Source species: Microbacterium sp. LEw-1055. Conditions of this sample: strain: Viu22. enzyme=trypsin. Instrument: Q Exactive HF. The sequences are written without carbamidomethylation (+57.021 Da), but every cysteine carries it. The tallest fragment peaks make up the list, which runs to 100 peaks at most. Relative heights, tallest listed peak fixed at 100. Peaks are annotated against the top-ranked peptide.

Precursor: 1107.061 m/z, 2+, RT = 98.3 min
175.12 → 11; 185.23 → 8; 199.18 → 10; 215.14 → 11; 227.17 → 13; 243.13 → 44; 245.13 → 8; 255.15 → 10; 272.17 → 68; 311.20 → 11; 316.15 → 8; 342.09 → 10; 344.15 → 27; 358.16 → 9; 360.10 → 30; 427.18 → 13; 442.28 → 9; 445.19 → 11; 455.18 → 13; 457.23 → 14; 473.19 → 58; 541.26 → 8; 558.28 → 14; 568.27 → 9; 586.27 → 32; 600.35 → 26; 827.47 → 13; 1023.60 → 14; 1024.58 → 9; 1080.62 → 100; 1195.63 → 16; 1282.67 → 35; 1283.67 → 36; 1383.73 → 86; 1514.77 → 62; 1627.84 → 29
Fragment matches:
175.12: y1 +R
272.17: y2 +P
442.28: y4 +GI
600.35: y6 +SA
827.47: y8 +NL
1023.60: y10 +PV
1080.62: y11 +G
1282.67: y13 +SD
1383.73: y14 +T
1514.77: y15 +M
1627.84: y16 +L
243.13: b2 +IE
358.16: b3 +D
473.19: b4 +D
586.27: b5 +I
255.15: y2-NH3
455.18: b4-H2O
215.14: a2
445.19: a4
558.28: a5
199.18: int. IL-CO
227.17: int. IL
245.13: int. LM
342.09: int. EDD-H2O
344.15: int. DDI
360.10: int. EDD
457.23: int. DDIL
1283.67: y13 M+1
Ranked matches:
* IEDDILMTSDGPVNLSAGIPR, high, 99%
Modified residues: none
Elemental formula: C94H157N25O34S
Monoisotopic mass: 2212.1045 Da
Bond coverage: 14 of 20
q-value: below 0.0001